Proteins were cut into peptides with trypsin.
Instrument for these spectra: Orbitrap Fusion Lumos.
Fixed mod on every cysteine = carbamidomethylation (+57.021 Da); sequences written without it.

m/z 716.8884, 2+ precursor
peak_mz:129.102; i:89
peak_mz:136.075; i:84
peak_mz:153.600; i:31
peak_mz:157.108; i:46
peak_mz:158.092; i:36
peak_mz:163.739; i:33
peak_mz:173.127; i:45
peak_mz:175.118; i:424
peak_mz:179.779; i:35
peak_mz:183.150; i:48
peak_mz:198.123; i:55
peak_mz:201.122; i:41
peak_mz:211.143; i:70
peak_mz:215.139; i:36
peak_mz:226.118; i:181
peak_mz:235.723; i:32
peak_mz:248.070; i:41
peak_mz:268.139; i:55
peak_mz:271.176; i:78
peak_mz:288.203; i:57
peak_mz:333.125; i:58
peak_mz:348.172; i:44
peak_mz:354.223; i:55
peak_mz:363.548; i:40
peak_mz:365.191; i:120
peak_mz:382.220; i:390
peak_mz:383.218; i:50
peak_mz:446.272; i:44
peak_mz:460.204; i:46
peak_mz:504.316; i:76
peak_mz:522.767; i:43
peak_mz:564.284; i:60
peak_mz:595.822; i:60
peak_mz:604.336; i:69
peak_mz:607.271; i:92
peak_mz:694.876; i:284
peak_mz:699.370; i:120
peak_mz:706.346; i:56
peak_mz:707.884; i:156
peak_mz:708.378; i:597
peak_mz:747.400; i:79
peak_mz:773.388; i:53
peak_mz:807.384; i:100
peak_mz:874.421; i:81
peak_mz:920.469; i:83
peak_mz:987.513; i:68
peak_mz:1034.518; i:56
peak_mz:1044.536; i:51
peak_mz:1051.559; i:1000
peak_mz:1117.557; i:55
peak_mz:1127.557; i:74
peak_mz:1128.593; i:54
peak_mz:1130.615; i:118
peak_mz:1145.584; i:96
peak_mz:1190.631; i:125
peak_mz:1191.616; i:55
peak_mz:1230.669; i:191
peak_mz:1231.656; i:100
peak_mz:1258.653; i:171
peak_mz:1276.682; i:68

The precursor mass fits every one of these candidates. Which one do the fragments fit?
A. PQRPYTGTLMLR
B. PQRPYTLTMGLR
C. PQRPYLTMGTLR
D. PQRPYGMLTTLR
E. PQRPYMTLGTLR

Final answer: E, PQRPYMTLGTLR.

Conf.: secure, 99%
Marked peaks: Y immonium = 136.075; y1-H2O = 157.108; y1-NH3 = 158.092; y1 = 175.118; a2 = 198.123; int(TL) = 215.139; b2 = 226.118; y2-NH3 = 271.176; y2 = 288.203; a3 = 354.223; b3-NH3 = 365.191; b3 = 382.220; y4 = 446.272; b9++ = 522.767; b10-H2O++ = 564.284; y10-NH3++ = 595.822; y10++ = 604.336; p-H2O++ = 707.884; p-NH3++ = 708.378; b6 = 773.388; b7 = 874.421; b8 = 987.513; y9-NH3 = 1034.518; b9 = 1044.536; y9 = 1051.559; b10-H2O = 1127.557; b10 = 1145.584; y10-NH3 = 1190.631; a11 = 1230.669; b11 = 1258.653